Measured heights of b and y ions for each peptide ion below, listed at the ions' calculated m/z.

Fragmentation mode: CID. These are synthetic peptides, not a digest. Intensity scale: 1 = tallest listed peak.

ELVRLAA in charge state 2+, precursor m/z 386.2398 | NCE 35
161.092:0.46 = y2, 243.134:0.28 = b2, 265.176:0.03 = y5^2, 274.176:0.37 = y3, 321.719:0.03 = y6^2, 341.716:1.00 = b6^2,
342.202:1.00 = b3, 430.277:0.99 = y4, 498.303:0.03 = b4, 529.346:0.73 = y5, 611.388:0.06 = b5, 642.430:0.02 = y6,
682.425:0.20 = b6

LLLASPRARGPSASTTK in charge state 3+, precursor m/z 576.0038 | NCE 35
175.108:0.01 = y3^2, 227.175:0.07 = b2, 248.160:0.02 = y2, 254.142:0.01 = y5^2, 340.259:0.01 = b3, 346.185:0.01 = y7^2,
349.208:0.01 = y3, 374.695:0.01 = y8^2, 376.245:0.01 = b7^2, 411.297:0.02 = b4, 436.240:0.01 = y4, 452.746:0.01 = y9^2,
488.265:0.01 = y10^2, 489.814:0.06 = b9^2, 498.329:0.01 = b5, 507.277:0.01 = y5, 518.325:0.02 = b10^2, 566.315:0.13 = y11^2,
594.309:0.02 = y6, 595.381:0.01 = b6, 610.367:0.01 = b12^2, 614.841:0.03 = y12^2, 645.886:0.01 = b13^2, 658.357:0.06 = y13^2,
689.402:0.04 = b14^2, 691.362:0.01 = y7, 693.876:0.21 = y14^2, 739.926:0.14 = b15^2, 748.384:0.03 = y8, 750.418:1.00 = y15^2,
751.482:0.13 = b7, 790.449:0.43 = b16^2, 806.960:0.18 = y16^2, 822.520:0.01 = b8, 904.485:0.01 = y9, 975.522:0.01 = y10,
978.621:0.01 = b9, 1131.623:0.01 = y11

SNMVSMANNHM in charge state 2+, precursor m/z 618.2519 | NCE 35
202.082:0.11 = b2, 287.117:0.02 = y2, 333.123:0.26 = b3, 359.144:0.01 = y6^2, 401.160:0.04 = y3, 432.191:0.23 = b4,
452.194:0.02 = y8^2, 515.203:0.21 = y4, 517.714:0.09 = y9^2, 519.223:0.09 = b5, 543.726:0.10 = b10^2, 574.736:0.03 = y10^2,
586.240:0.52 = y5, 650.264:0.06 = b6, 717.281:0.20 = y6, 721.301:0.07 = b7, 804.313:1.00 = y7, 835.344:0.02 = b8,
903.381:0.30 = y8, 949.387:0.01 = b9, 1034.422:0.10 = y9, 1086.446:0.02 = b10, 1148.465:0.01 = y10

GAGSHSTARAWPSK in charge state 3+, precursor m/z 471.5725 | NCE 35
147.113:0.03 = y1, 166.102:0.01 = y3^2, 186.087:0.01 = b3, 234.145:0.02 = y2, 249.109:0.01 = b6^2, 259.142:0.01 = y4^2,
273.119:0.03 = b4, 294.661:0.01 = y5^2, 299.633:0.01 = b7^2, 331.198:0.08 = y3, 408.230:0.04 = y7^2, 410.178:0.14 = b5,
413.202:0.06 = b9^2, 448.720:0.08 = b10^2, 458.754:0.02 = y8^2, 497.210:0.01 = b6, 502.270:0.23 = y9^2, 517.277:0.02 = y4,
541.760:0.16 = b11^2, 570.799:0.37 = y10^2, 588.314:0.02 = y5, 590.286:0.03 = b12^2, 598.258:0.01 = b7, 614.315:0.14 = y11^2,
633.802:0.50 = b13^2, 642.826:1.00 = y12^2, 669.295:0.01 = b8, 678.344:0.01 = y13^2, 744.415:0.01 = y6, 815.452:0.01 = y7,
825.396:0.01 = b9, 896.433:0.01 = b10, 916.500:0.01 = y8, 1003.532:0.01 = y9, 1082.513:0.01 = b11

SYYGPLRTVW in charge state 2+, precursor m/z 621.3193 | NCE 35
205.097:0.29 = y1, 251.103:0.15 = b2, 304.166:0.04 = y2, 386.229:0.09 = y6^2, 405.213:0.03 = y3, 414.166:0.12 = b3,
419.216:0.01 = b7^2, 469.740:0.03 = b8^2, 471.187:0.12 = b4, 496.272:0.98 = y8^2, 519.274:0.39 = b9^2, 561.314:0.10 = y4,
568.240:0.01 = b5, 577.803:0.02 = y9^2, 674.398:0.01 = y5, 681.324:0.03 = b6, 771.451:0.36 = y6, 828.473:0.45 = y7,
837.425:0.14 = b7, 938.473:0.07 = b8, 991.536:0.29 = y8, 1037.542:1.00 = b9

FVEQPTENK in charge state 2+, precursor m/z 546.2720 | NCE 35
247.144:0.33 = b2, 261.156:0.06 = y2, 294.653:0.05 = y5^2, 376.187:0.15 = b3, 390.198:0.03 = y3, 423.204:0.12 = y7^2,
472.738:0.03 = y8^2, 491.246:0.02 = y4, 504.245:0.25 = b4, 588.299:0.71 = y5, 601.298:0.01 = b5, 702.346:0.02 = b6,
716.357:0.23 = y6, 831.388:0.06 = b7, 845.400:1.00 = y7, 944.468:0.03 = y8, 945.431:0.03 = b8

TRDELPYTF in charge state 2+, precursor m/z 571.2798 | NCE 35
166.086:0.04 = y1, 258.156:0.01 = b2, 267.134:0.19 = y2, 356.685:0.01 = b6^2, 373.183:0.01 = b3, 430.197:0.02 = y3,
438.217:0.01 = b7^2, 488.740:1.00 = b8^2, 502.226:0.03 = b4, 527.250:0.77 = y4, 615.310:0.93 = b5, 640.334:0.02 = y5,
712.362:0.03 = b6, 769.377:0.01 = y6, 875.426:0.33 = b7, 884.404:0.01 = y7, 976.473:0.27 = b8

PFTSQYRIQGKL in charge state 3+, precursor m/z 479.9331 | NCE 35
223.142:0.01 = y4^2, 245.128:0.13 = b2, 260.197:0.01 = y2, 317.218:0.03 = y3, 346.176:0.02 = b3, 357.735:0.02 = y6^2,
433.208:0.02 = b4, 439.266:0.04 = y7^2, 440.719:0.05 = b7^2, 445.277:0.02 = y4, 503.296:0.07 = y8^2, 546.812:0.12 = y9^2,
558.361:0.01 = y5, 561.267:0.06 = b5, 561.291:0.06 = b9^2, 589.801:0.24 = b10^2, 597.336:1.00 = y10^2, 653.849:0.24 = b11^2,
670.870:0.48 = y11^2, 714.462:0.01 = y6, 724.330:0.01 = b6, 877.525:0.02 = y7, 880.431:0.01 = b7, 993.515:0.01 = b8,
1005.584:0.01 = y8, 1178.595:0.01 = b10

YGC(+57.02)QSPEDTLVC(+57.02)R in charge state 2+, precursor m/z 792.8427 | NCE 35
335.150:0.13 = y2, 381.123:0.13 = b3, 382.192:0.02 = y6^2, 434.218:0.13 = y3, 495.240:0.01 = y8^2, 509.181:0.08 = b4,
547.302:0.13 = y4, 596.213:0.21 = b5, 648.350:0.20 = y5, 682.800:0.16 = y11^2, 693.266:0.04 = b6, 711.311:0.07 = y12^2,
763.377:0.10 = y6, 822.309:0.05 = b7, 892.419:0.04 = y7, 937.336:0.16 = b8, 989.472:1.00 = y8, 1038.383:0.03 = b9,
1076.504:0.47 = y9, 1151.467:0.07 = b10, 1204.563:0.10 = y10, 1250.536:0.10 = b11, 1410.566:0.03 = b12, 1421.615:0.01 = y12

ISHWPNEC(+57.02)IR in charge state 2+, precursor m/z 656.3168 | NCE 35
201.123:0.01 = b2, 288.203:0.01 = y2, 311.161:0.01 = b5^2, 338.182:0.17 = b3, 346.163:0.01 = y5^2, 368.182:0.01 = b6^2,
394.690:0.01 = y6^2, 448.234:0.02 = y3, 487.729:0.06 = y7^2, 524.262:0.26 = b4, 556.259:0.48 = y8^2, 569.261:0.01 = b9^2,
577.276:0.01 = y4, 599.775:0.14 = y9^2, 621.314:0.02 = b5, 691.319:0.03 = y5, 735.357:0.01 = b6, 788.372:1.00 = y6,
864.400:0.02 = b7, 974.451:0.39 = y7, 1024.431:0.01 = b8, 1111.510:0.01 = y8, 1137.515:0.01 = b9, 1198.542:0.01 = y9

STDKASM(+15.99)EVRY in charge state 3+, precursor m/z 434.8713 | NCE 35
182.081:0.01 = y1, 189.087:0.07 = b2, 216.608:0.01 = b4^2, 219.129:0.01 = y3^2, 252.127:0.01 = b5^2, 283.650:0.01 = y4^2,
295.643:0.01 = b6^2, 304.114:0.01 = b3, 338.182:0.02 = y2, 357.168:0.03 = y5^2, 369.160:0.02 = b7^2, 400.684:0.02 = y6^2,
433.682:0.01 = b8^2, 436.203:0.01 = y7^2, 437.251:0.01 = y3, 483.216:0.01 = b9^2, 500.250:0.03 = y8^2, 503.246:0.01 = b5,
557.763:1.00 = y9^2, 561.266:0.04 = b10^2, 566.293:0.08 = y4, 590.278:0.01 = b6, 608.287:0.11 = y10^2, 713.329:0.01 = y5,
737.313:0.01 = b7, 800.361:0.01 = y6, 866.356:0.01 = b8, 871.398:0.01 = y7, 965.424:0.01 = b9, 999.493:0.01 = y8

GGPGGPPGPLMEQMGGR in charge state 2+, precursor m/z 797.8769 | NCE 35
232.140:0.01 = y2, 269.124:0.01 = b4, 289.162:0.01 = y3, 326.146:0.04 = b5, 420.202:0.02 = y4, 423.199:0.04 = b6,
461.218:0.01 = y8^2, 509.744:0.01 = y9^2, 520.251:0.02 = b7, 538.255:0.01 = y10^2, 548.261:0.04 = y5, 577.273:0.03 = b8,
586.781:0.02 = y11^2, 635.308:1.00 = y12^2, 663.818:0.08 = y13^2, 674.326:0.01 = b9, 677.304:0.05 = y6, 692.329:0.01 = y14^2,
740.855:0.42 = y15^2, 769.366:0.04 = y16^2, 787.410:0.02 = b10, 808.344:0.04 = y7, 918.450:0.02 = b11, 921.428:0.01 = y8,
1018.481:0.07 = y9, 1047.493:0.03 = b12, 1075.502:0.03 = y10, 1172.555:0.11 = y11, 1175.551:0.02 = b13, 1269.608:0.12 = y12,
1306.592:0.02 = b14, 1326.629:0.02 = y13, 1363.613:0.01 = b15, 1383.651:0.02 = y14, 1420.635:0.01 = b16

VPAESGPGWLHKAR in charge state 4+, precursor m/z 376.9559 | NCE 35
125.422:0.01 = y3^3, 171.108:0.01 = y4^3, 175.119:0.01 = y1, 187.629:0.01 = y3^2, 197.128:0.01 = b2, 208.803:0.01 = y5^3,
246.156:0.01 = y2, 256.159:0.01 = y4^2, 268.166:0.01 = b3, 289.836:0.01 = y7^3, 312.701:0.02 = y5^2, 322.187:1.00 = y8^3,
341.195:0.12 = y9^3, 370.205:0.06 = y10^3, 397.208:0.04 = b4, 405.740:0.09 = y6^2, 413.219:0.01 = y11^3, 434.251:0.43 = y7^2,
436.898:0.07 = y12^3, 444.235:0.01 = b13^3, 469.249:0.43 = y13^3, 482.777:0.55 = y8^2, 484.240:0.06 = b5, 511.288:0.05 = y9^2,
511.310:0.05 = y4, 541.262:0.19 = b6, 554.804:0.06 = y10^2, 566.283:0.01 = b11^2, 619.325:0.02 = y11^2, 624.394:0.01 = y5,
630.330:0.01 = b12^2, 695.336:0.01 = b8, 867.495:0.01 = y7, 881.415:0.01 = b9

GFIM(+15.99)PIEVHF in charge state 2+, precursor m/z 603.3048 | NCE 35
205.097:0.04 = b2, 303.145:0.04 = y2, 318.181:0.18 = b3, 371.200:0.01 = y6^2, 402.214:0.07 = y3, 444.718:0.22 = y7^2,
465.217:0.41 = b4, 501.260:0.59 = y8^2, 520.765:0.05 = b9^2, 531.256:0.12 = y4, 562.269:0.01 = b5, 574.794:0.02 = y9^2,
644.340:0.02 = y5, 675.353:0.09 = b6, 741.393:1.00 = y6, 804.396:0.05 = b7, 888.428:0.34 = y7, 903.464:0.03 = b8,
1001.512:0.03 = y8, 1040.523:0.01 = b9